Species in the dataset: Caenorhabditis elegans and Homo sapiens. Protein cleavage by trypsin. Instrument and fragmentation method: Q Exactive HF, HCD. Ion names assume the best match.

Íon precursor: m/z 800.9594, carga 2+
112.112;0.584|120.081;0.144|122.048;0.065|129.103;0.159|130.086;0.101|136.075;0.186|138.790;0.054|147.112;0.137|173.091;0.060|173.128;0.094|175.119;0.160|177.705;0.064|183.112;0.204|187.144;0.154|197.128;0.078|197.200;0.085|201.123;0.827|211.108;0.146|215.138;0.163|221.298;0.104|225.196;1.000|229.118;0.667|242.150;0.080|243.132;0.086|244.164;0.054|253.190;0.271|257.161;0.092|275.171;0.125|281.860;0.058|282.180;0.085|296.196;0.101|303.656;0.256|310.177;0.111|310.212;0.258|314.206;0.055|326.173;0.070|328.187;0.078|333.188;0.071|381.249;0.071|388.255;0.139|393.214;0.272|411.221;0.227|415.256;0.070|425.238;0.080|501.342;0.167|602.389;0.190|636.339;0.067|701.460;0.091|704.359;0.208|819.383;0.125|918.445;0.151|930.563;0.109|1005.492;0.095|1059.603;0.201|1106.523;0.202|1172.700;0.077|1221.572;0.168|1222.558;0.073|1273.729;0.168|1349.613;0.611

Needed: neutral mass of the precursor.
(m/z − 1.00728) × 2 = 1599.904 Da.

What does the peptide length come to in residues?
Number of residues: 14.

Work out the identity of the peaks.
mz,ion
147.112,y1 +K
275.171,y2 +Q
388.255,y3 +L
501.342,y4 +L
602.389,y5 +T
701.460,y6 +V
930.563,y8 +QT
1059.603,y9 +E
1172.700,y10 +L
1273.729,y11 +T
229.118,b2 +EV
328.187,b3 +V
129.103,y1-H2O
130.086,y1-NH3
257.161,y2-H2O
211.108,b2-H2O
310.177,b3-H2O
411.221,b4-H2O
201.123,a2
296.196,int VTL-H2O
314.206,int VTL
415.256,int TVTL

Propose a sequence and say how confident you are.
EVVTLEQTVTLLQK
Confidence: 0.99

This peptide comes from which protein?
Progesterone-induced-blocking factor 1 (PIBF1, Q8WXW3, Homo sapiens), residues 305 to 318.